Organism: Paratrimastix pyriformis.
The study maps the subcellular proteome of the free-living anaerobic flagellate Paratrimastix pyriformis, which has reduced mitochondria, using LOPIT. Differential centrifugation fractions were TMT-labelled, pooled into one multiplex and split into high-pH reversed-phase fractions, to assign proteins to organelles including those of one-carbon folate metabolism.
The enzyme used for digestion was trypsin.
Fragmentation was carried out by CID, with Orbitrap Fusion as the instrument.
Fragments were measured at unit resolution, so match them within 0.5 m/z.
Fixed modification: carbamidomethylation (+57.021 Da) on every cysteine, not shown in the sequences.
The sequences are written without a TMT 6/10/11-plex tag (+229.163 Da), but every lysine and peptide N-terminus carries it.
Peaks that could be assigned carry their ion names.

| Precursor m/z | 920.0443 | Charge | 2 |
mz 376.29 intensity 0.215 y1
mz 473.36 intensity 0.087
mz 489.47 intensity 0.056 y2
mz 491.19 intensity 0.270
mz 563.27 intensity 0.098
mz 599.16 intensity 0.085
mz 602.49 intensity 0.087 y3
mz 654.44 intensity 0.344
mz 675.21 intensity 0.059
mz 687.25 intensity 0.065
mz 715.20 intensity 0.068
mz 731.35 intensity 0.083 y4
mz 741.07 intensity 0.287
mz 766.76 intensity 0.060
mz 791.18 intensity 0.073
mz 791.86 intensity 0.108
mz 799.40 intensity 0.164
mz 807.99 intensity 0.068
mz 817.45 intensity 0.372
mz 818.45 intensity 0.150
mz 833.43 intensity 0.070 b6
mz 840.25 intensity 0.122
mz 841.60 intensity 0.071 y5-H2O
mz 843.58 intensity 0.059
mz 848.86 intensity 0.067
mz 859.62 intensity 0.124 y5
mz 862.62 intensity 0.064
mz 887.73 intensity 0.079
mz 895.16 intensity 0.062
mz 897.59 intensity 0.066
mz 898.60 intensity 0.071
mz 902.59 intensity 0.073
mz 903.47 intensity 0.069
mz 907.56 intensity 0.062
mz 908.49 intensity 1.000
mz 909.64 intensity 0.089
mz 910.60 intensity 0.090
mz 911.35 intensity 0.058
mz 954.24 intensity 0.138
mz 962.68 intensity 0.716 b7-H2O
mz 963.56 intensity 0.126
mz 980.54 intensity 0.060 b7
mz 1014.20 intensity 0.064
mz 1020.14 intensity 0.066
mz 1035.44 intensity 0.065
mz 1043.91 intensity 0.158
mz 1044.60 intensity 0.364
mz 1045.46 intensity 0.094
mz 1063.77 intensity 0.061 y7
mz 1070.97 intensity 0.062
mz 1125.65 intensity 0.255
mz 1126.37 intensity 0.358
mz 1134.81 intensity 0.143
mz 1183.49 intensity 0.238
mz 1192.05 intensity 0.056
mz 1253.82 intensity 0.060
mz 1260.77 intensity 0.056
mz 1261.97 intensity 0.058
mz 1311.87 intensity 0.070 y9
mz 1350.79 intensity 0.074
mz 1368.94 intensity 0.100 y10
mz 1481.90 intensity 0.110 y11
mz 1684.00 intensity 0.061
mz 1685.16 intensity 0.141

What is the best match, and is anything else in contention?
QLGFTGFQELLK
Conf.: confident, 99%
Other possibilities: none found

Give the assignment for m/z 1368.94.
mz=1368.94; ion=y10; description=the last 10 residues (GFTGFQELLK), charge 1+

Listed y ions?
y1, y2, y3, y4, y5, y7, y9, y10 and y11.

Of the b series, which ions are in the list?
b6 and b7.